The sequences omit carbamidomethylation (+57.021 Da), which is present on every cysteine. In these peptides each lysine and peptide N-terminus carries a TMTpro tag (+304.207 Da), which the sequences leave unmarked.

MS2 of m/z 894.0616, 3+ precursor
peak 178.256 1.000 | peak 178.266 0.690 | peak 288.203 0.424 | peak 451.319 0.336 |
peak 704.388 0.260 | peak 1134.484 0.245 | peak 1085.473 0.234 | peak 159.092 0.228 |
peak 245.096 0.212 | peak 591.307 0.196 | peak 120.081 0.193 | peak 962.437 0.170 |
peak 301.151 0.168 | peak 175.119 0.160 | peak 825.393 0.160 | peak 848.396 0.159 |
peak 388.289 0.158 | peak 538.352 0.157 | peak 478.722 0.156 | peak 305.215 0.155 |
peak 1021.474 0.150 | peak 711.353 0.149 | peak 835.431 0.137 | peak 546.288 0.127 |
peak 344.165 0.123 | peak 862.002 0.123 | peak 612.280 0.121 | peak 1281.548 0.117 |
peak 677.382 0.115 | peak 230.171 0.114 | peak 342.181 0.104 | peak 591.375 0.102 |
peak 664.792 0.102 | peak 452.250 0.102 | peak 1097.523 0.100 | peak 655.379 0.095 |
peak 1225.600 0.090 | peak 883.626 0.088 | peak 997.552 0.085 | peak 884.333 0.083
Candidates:
- M(ox)CVNMEWGAFGDNGCLDDLR 0.99
Modified residues: oxidation on M1; Theoretical neutral mass: 2679.1511 Da; Intensity explained: 36%; Protein: Hexokinase-2 (Hk2, O08528); Location: 703-722; Species: Mus musculus; Neutral mass: 2679.163 Da
Peaks accounted for: y2 (288.203); y10 (1134.484); b6 (1085.473); immonium W (159.092); immonium F (120.081); y8 (962.437); y1 (175.119); b4 (825.393); y7 (848.396); tag ion (305.215); b6-CH4SO (1021.474); b3 (711.353); b2 (612.280); y11 (1281.548); b1 (452.250)

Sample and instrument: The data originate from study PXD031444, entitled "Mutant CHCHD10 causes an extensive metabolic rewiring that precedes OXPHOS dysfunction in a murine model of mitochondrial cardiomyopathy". Source species: Mus musculus. Experimental condition: material: heart. Proteins were cut into peptides with trypsin. These are HCD spectra acquired on Orbitrap Fusion Lumos.